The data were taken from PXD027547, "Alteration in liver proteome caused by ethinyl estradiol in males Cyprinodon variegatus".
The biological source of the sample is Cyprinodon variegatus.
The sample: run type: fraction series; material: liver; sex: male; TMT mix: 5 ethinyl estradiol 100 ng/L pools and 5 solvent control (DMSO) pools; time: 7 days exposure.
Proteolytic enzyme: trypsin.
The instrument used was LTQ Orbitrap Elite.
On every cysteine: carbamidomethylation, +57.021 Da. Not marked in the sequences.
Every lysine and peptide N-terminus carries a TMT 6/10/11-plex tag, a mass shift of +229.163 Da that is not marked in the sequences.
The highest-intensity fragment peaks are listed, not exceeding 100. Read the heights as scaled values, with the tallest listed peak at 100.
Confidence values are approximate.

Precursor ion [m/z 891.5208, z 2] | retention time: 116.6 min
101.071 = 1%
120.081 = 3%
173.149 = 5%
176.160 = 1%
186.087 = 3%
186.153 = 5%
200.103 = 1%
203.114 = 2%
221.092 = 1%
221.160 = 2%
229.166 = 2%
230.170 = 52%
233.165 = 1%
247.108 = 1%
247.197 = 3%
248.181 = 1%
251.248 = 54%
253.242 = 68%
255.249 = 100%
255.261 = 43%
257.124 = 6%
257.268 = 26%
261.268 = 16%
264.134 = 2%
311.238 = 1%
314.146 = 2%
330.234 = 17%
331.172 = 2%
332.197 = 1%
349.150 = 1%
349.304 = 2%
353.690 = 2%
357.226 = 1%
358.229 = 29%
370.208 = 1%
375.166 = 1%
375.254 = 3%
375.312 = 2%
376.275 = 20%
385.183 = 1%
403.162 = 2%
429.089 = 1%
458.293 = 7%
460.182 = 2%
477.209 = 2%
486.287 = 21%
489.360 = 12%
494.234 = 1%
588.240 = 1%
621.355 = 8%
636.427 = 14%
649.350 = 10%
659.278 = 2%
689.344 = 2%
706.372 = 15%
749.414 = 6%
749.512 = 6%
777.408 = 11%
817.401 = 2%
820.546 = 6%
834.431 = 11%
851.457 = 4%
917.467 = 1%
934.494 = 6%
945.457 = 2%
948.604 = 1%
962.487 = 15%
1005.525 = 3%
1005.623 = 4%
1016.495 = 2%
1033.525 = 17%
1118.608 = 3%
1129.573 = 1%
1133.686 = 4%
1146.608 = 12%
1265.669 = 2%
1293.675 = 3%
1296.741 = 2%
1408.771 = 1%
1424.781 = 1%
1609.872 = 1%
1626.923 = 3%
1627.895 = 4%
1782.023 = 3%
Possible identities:
1) QQYGAGQALFIK - 0.99
Formula: C77[13C]8H134N18[15N]2O21 | Monoisotopic mass: 1781.0241 Da | Mass error: +1.6 ppm | Share of listed intensity explained: 48% | Cleavages seen: 11 of 11 | Source protein: 15-hydroxyprostaglandin dehydrogenase [NAD(+)] (A0A3Q2EKM4) | Position in protein: 51-62 | Protein's organism: Cyprinodon variegatus | Neutral mass: 1781.027 Da
Labelled peaks:
- 376.275: y1
- 489.360: y2
- 636.427: y3
- 749.512: y4
- 820.546: y5
- 948.604: y6
- 1005.623: y7
- 1133.686: y9
- 1296.741: y10
- 358.229: b1
- 486.287: b2
- 649.350: b3
- 706.372: b4
- 777.408: b5
- 834.431: b6
- 962.487: b7
- 1033.525: b8
- 1146.608: b9
- 1293.675: b10
- 689.344: b4-NH3
- 817.401: b6-NH3
- 945.457: b7-NH3
- 1016.495: b8-NH3
- 1129.573: b9-NH3
- 330.234: a1
- 458.293: a2
- 621.355: a3
- 749.414: a5
- 934.494: a7
- 1005.525: a8
- 1118.608: a9
- 1782.023: parent
- 186.087: internal GAG
- 257.124: internal AGQ
- 314.146: internal GAGQ
- 332.197: internal ALF
- 349.150: internal QYG
- 370.208: internal GQAL
- 101.071: imm Q
- 120.081: imm F
- 230.170: whole tag